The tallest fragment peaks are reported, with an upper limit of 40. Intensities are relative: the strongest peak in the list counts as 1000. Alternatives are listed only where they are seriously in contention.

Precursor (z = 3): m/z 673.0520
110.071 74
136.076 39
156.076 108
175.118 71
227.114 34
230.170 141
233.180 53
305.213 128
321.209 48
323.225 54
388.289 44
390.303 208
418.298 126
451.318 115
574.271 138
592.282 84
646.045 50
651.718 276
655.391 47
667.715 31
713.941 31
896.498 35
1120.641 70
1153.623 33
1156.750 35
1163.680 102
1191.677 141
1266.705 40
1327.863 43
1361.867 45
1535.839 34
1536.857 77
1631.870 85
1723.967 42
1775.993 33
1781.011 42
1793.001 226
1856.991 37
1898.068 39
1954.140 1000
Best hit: (+304.21)-IM(+15.99)SVIK(+304.21)EW(+15.99)GTGR
ID confidence: 0.35
Alternatives: none
Fragment annotation: y1 (175.118), tag ion (305.213), a1 (390.303), b1 (418.298), y5-H2O (574.271), y5 (592.282), p-CH4SO^3 (651.718), y7 (1153.623), y8 (1266.705), b7-CH4SO (1361.867), y11-CH4SO (1535.839)

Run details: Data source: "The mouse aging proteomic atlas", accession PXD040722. Sample species: Mus musculus. Sample details: strain: C57BL/6J; genotype: wild type; mixed in run: ages 6, 15, 24 and 30 months. Peptides were generated by digestion with trypsin. The measurements were made on Orbitrap Fusion Lumos.